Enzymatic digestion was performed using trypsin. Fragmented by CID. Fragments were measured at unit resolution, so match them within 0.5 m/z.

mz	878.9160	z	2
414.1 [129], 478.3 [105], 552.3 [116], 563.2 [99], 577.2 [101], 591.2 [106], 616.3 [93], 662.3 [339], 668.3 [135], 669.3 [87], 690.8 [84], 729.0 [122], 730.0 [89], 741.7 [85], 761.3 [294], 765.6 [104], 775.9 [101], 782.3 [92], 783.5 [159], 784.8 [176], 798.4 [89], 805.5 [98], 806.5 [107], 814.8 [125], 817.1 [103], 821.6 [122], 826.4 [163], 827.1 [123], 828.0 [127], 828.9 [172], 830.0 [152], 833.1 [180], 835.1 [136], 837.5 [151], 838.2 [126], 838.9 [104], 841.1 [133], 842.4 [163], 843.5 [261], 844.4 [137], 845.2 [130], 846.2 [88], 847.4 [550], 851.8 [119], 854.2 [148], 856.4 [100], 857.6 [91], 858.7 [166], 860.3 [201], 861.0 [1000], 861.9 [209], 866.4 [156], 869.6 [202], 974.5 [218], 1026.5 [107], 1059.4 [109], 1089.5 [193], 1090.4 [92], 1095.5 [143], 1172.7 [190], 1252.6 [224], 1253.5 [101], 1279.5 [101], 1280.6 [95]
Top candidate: STSTQYDGGVVAIDSEK [firm]
PTMs: none
Formula: C73H117N19O31
Precursor error: +0.7 ppm
Explained intensity: 25%
Backbone bonds with an ion: 9 of 16
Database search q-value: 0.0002
Observed mass: 1755.817 Da
Order not fixed by the main ion series: S1-T2, S3-T4, G8-V10, D14-K17
Labelled peaks: 478.3 y4 | 591.2 y5 | 662.3 y6 | 761.3 y7 | 974.5 y10 | 1089.5 y11 | 1252.6 y12 | 690.8 y13++ | 784.8 y15++ | 668.3 b6 | 1095.5 b11 | 1279.5 b13 | 842.4 y8-H2O | 1090.4 y11 isotope | 1253.5 y12 isotope | 1280.6 b13 isotope